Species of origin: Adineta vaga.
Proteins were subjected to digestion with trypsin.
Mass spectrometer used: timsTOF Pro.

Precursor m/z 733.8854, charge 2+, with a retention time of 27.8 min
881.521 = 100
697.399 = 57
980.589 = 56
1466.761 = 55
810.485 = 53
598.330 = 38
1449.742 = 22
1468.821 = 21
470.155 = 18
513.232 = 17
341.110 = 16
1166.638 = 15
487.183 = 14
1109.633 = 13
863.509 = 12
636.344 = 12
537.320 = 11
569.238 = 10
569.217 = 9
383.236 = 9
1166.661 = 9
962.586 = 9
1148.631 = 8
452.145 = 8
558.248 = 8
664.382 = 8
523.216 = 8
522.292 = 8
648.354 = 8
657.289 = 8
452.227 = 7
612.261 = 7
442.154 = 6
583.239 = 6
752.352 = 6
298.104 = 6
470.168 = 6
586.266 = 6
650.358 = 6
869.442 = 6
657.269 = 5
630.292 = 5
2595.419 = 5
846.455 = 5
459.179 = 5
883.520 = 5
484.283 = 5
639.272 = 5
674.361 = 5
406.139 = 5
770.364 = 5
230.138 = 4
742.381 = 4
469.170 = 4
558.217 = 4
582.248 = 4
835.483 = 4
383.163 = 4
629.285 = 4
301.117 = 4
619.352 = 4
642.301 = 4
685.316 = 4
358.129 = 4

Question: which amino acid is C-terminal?
Lysine [K].

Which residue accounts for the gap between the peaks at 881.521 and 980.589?
Gap of 99.068 observed, consistent with residue mass 99.068 for valine (V).

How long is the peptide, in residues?
It has 14 residues.

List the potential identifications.
GNEGEVALVNTHVK
Probability: 99%

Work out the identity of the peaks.
383.236 (y3), 484.283 (y4), 598.330 (y5), 697.399 (y6), 810.485 (y7), 881.521 (y8), 980.589 (y9), 1109.633 (y10), 1166.661 (y11), 648.354 (y12^2), 301.117 (b3), 358.129 (b4), 487.183 (b5), 657.289 (b7), 770.364 (b8), 869.442 (b9), 863.509 (y8-H2O), 962.586 (y9-H2O), 1148.631 (y11-H2O), 341.110 (b4-NH3), 469.170 (b5-H2O), 470.155 (b5-NH3), 569.217 (b6-NH3), 639.272 (b7-H2O), 752.352 (b8-H2O), 629.285 (a7), 1466.761 (p), 452.227 (internal-VNTH)

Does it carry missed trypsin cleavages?
None.

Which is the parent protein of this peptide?
DNA-binding protein SMUBP-2 (JYZ213_LOCUS295, A0A813MR94, Adineta steineri), residues 521 to 534; number of other genes with the same peptide: 6.